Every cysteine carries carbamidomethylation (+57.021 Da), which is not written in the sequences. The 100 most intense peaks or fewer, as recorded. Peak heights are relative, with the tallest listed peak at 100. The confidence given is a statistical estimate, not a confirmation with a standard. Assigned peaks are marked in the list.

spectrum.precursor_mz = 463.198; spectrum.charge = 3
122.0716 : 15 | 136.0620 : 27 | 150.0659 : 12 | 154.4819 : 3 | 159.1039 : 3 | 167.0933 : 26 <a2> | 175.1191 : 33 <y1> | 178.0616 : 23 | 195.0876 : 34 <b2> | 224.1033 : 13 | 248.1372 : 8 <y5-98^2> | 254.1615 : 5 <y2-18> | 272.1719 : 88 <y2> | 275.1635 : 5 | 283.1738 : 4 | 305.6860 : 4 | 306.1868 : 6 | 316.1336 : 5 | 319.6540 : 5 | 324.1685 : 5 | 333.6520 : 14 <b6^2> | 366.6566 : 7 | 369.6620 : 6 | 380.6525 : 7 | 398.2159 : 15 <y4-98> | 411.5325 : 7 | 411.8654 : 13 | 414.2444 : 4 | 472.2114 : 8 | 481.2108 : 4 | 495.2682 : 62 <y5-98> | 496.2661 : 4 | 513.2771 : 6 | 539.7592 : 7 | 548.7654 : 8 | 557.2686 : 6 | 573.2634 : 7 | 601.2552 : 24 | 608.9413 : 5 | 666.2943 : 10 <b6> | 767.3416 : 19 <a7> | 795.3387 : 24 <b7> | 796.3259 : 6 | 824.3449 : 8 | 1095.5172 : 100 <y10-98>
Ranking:
- GHGREEEPGS[+79.9663]PR | firm
Molecular formula: C52H83N20O23P
Calculated monoisotopic mass: 1386.5678 Da
Backbone bonds with an ion: 5 of 11
Protein: Tumor suppressor candidate gene 1 protein homolog (Tusc1, Q673H1)
Position in protein: 137-148
Precursor neutral mass: 1386.572 Da

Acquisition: The material is from Mus musculus. Peritoneal macrophage lysate (0.5 mg) reduced with TCEP, alkylated with chloroacetamide, trypsin digested; TiO2 phosphopeptide enrichment, HLB desalting; nano reversed-phase LC 240-min gradient, Q Exactive, top-12 data-dependent HCD; PEAKS search. Digestion: trypsin. Which instrument? Q Exactive HF.